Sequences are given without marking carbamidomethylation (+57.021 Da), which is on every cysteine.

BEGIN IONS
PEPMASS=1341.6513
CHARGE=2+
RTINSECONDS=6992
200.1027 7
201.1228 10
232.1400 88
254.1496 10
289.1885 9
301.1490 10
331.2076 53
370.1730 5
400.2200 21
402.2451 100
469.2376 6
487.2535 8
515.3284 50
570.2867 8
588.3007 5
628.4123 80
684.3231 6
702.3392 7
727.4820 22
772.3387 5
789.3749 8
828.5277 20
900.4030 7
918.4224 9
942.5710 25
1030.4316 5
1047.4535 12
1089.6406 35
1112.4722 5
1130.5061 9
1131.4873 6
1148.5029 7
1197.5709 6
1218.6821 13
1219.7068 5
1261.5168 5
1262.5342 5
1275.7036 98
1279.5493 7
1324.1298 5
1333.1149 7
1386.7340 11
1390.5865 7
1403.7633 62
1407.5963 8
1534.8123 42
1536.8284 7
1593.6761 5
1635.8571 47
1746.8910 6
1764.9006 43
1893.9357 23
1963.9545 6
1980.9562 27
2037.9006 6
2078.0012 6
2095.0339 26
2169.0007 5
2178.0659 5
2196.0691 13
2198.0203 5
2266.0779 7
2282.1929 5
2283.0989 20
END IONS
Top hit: VTAQSTNSEETMQGEFNTVLLAVGR, probability 99%
Mass error: -3.2 ppm; Cleavages seen: 21 of 24; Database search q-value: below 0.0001; Neutral mass: 2681.288 Da; Order taken from the database: V1-T2, A3-Q4, G24-R25
Ion assignments:
| m/z | ion |
|---|---|
| 402.2451 | y4 |
| 1275.7036 | y12 |
| 232.1400 | y2 |
| 628.4123 | y6 |
| 1403.7633 | y13 |
| 331.2076 | y3 |
| 515.3284 | y5 |
| 1635.8571 | y15 |
| 1764.9006 | y16 |
| 1534.8123 | y14 |
| 1089.6406 | y10 |
| 1980.9562 | y18 |
| 2095.0339 | y19 |
| 942.5710 | y9 |
| 1893.9357 | y17 |
| 727.4820 | y7 |
| 400.2200 | b4 |
| 828.5277 | y8 |
| 2283.0989 | y21 |
| 1218.6821 | y11 |
| 2196.0691 | y20 |
| 1047.4535 | b10 |
| 1386.7340 | y13-NH3 |
| 201.1228 | b2 |
| 301.1490 | int TAQ |
| 254.1496 | b3-H2O |
| 918.4224 | b9 |
| 1130.5061 | b11-H2O |
| 789.3749 | b8 |
| 487.2535 | b5 |
| 1407.5963 | b13 |
| 570.2867 | b6-H2O |
| 900.4030 | b9-H2O |
| 2266.0779 | y21-NH3 |
| 200.1027 | int AQ |
| 702.3392 | b7 |
| 1148.5029 | b11 |
| 1279.5493 | b12 |
| 1390.5865 | b13-NH3 |
| 2037.9006 | b19-NH3 |
| 1746.8910 | y16-H2O |
| 2078.0012 | y19-NH3 |
| 1963.9545 | y18-NH3 |
| 1197.5709 | y22-NH3 2+ |
| 684.3231 | b7-H2O |
| 1131.4873 | b11-NH3 |
| 469.2376 | b5-H2O |
| 1593.6761 | b15 |
| 1030.4316 | b10-NH3 |
| 1262.5342 | b12-NH3 |
| 772.3387 | b8-NH3 |
| 1261.5168 | b12-H2O |
| 588.3007 | b6 |
| 2178.0659 | y20-H2O |

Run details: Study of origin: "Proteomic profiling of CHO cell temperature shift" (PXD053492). Organism: Cricetulus griseus. Conditions of this sample: strain: CHO-K1 (monoclonal antibody producing); material: cells; medium: SFM-II; treatment: 37 °C (no shift). Enzyme: trypsin. The measurements used Orbitrap Eclipse as the mass spectrometer and HCD for fragmentation.